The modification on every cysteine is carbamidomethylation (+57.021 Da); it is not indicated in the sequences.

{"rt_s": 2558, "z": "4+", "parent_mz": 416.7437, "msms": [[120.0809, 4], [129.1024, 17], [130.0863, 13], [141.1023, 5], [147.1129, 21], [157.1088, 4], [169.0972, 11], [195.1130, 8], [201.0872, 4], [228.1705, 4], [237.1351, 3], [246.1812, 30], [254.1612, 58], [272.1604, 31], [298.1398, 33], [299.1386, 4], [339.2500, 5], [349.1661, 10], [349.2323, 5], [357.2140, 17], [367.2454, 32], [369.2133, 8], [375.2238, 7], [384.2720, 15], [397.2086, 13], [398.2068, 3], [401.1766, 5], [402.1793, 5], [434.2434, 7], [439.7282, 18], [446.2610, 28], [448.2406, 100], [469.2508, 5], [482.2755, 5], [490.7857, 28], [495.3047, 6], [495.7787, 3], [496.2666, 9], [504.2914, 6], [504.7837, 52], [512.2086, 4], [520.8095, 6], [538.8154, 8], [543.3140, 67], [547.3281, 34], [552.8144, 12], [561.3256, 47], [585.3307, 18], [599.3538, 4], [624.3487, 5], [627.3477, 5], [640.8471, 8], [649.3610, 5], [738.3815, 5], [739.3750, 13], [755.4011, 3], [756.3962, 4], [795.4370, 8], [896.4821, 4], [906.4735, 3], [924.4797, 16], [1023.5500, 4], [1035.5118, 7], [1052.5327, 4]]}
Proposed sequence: RPLQEDRLLPAEVK (confident, 99%)
PTMs: none | Intensity explained: 76% | Bond coverage: 12 of 13 | Protein match: Protein Wiz (WIZ, O95785) | Residues: 1357-1370 | Precursor neutral mass: 1662.946 Da | Order not shown by the fragments: R1-P2
Annotation: y1 at 147.1129 | y2 at 246.1812 | y3 at 375.2238 | y4 at 446.2610 | y5 at 543.3140 | y5++ at 272.1604 | y9++ at 520.8095 | y10++ at 585.3307 | y11++ at 649.3610 | b2 at 254.1612 | b3 at 367.2454 | b4 at 495.3047 | b5 at 624.3487 | b6 at 739.3750 | b7++ at 448.2406 | b8++ at 504.7837 | b9++ at 561.3256 | y1-H2O at 129.1024 | y1-NH3 at 130.0863 | y2-H2O at 228.1705 | y3-H2O at 357.2140 | y11-NH3++ at 640.8471 | b2-NH3 at 237.1351 | b3-H2O at 349.2323 | b7-NH3++ at 439.7282 | b8-H2O++ at 495.7787 | b8-NH3++ at 496.2666 | b9-NH3++ at 552.8144 | a3 at 339.2500 | internal PA-CO at 141.1023 | internal PA at 169.0972 | internal AE at 201.0872 | internal PAE at 298.1398 | internal PAEV at 397.2086 | internal EDR at 401.1766

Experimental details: Taxonomy: Homo sapiens. The sample: strain: U2OS; treatment: hydroxyurea; time: 2 h; extract: His10-SUMO-2 conjugate purification (denaturing). Protein digestion was performed with trypsin. Fragmentation was done with HCD.